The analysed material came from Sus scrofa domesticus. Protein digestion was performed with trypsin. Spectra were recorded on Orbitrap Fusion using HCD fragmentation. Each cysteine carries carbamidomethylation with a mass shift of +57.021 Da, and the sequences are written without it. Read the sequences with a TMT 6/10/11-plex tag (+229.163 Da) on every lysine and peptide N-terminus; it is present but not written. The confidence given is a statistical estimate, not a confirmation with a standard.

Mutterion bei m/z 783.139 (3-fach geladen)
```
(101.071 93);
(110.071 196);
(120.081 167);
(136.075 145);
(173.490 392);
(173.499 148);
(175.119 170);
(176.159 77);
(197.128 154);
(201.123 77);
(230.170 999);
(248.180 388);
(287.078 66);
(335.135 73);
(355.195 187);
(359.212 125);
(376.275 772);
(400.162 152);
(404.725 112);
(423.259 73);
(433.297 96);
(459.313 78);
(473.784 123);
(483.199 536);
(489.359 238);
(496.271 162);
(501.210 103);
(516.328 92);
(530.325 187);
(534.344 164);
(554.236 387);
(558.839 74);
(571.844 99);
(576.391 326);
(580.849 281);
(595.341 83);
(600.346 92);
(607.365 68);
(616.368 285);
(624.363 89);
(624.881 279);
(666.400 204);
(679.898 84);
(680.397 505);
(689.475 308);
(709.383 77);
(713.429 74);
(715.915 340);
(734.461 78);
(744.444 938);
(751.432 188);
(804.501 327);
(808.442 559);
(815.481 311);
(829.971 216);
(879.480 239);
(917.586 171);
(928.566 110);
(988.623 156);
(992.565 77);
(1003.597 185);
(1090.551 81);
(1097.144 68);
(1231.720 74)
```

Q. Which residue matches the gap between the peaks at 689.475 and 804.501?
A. It works out to 115.026, which fits aspartate (D) (residue mass 115.027).

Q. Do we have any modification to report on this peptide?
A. No modifications to list.

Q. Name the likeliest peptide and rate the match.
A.
1) EKETLTAQALDLSLK, 99%

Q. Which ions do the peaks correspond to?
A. imm. Q (101.07), tag ion (230.17), b1 (359.21), y1 (376.28), b3(2+) (423.26), b4(2+) (473.78), y2 (489.36), b5(2+) (530.33), y8(2+) (558.84), b6-H2O(2+) (571.84), y3 (576.39), b6(2+) (580.85), b7-H2O(2+) (607.37), b7(2+) (616.37), b8(2+) (680.40), y4 (689.48), b9(2+) (715.92), y5 (804.50), b11(2+) (829.97), y6 (917.59), y7 (988.62), b7 (1231.72)

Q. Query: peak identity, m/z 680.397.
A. The peak at m/z 680.397 belongs to b8(2+), i.e. the first 8 residues (EKETLTAQ), charge 2+.

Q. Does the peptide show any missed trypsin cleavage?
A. 1 missed, following K2.

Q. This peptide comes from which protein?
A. Inter-alpha-trypsin inhibitor heavy chain H3 (ITIH3, A0A8D1VC03), residues 577 to 591 (shared; other genes: 7).